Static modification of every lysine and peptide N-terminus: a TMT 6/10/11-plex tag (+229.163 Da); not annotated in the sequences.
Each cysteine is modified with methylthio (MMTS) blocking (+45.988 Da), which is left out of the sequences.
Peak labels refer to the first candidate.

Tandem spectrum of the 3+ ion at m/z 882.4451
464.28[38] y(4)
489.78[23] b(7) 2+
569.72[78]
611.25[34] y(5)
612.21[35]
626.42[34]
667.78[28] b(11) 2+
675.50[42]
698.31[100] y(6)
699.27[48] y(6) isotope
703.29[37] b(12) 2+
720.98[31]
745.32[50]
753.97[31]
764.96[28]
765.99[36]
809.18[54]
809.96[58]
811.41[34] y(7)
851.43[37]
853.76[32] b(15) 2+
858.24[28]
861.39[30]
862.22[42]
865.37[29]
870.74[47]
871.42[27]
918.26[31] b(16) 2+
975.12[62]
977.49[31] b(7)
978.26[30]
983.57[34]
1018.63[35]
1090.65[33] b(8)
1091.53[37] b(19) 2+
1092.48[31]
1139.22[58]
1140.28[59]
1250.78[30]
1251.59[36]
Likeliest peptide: M[Oxidation]TVSTLVLGEGATEAEISM[Oxidation]TSTR
ID confidence: highly likely
Modified residues: oxidation on M1 and oxidation on M19
Molecular formula: C106[13C]4H190N27[15N]O42S2
Monoisotopic mass: 2644.3138 Da
Error: -0.1 ppm
Cleavages seen: 9 of 22
Protein's organism: Homo sapiens
Precursor neutral mass: 2644.313 Da
Stretches of unproven order: M1-V7, G9-G11, T13-A15, T20-R23

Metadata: Sample species: Homo sapiens. Cleavage enzyme: trypsin. These are CID spectra acquired on Orbitrap Fusion Lumos. The fragment scans are low resolution (about ±0.5 m/z).